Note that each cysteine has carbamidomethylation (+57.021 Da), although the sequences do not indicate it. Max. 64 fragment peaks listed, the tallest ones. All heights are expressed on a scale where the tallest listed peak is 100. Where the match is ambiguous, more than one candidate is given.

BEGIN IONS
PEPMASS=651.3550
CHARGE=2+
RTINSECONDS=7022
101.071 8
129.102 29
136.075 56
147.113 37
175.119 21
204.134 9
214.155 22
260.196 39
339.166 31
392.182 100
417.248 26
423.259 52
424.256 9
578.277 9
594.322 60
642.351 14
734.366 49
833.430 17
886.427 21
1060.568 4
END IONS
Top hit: QLNLVGVTGTN(deam)GK (probable)
Chemical formula: C55H96N16O20 | Calculated mass: 1300.6987 Da | Mass error: -2.5 ppm | Matched intensity: 37% | Backbone bonds with an ion: 6 of 12 | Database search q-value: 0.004 | Protein's organism: Pseudomonas putida | Stretches of unproven order: Q1-L2, N3-L4, G6-V7, T8-N11
Annotated peaks: y8 = 734.366, y1 = 147.113, b3-NH3 = 339.166, y1-H2O = 129.102, a2 = 214.155, y9 = 833.430, parent-H2O^2 = 642.351, y2 = 204.134, y6 = 578.277, a1 = 101.071, y11 = 1060.568

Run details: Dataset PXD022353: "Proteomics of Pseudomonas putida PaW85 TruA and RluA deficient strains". Derived from Pseudomonas putida KT2440. The sample: strain: PaW85 (KT2440 isogenic); material: whole cells; genotype: wild type; medium: M9 glucose + casamino acids; time: mid-log phase. Digest: trypsin. Spectra from LTQ Orbitrap XL.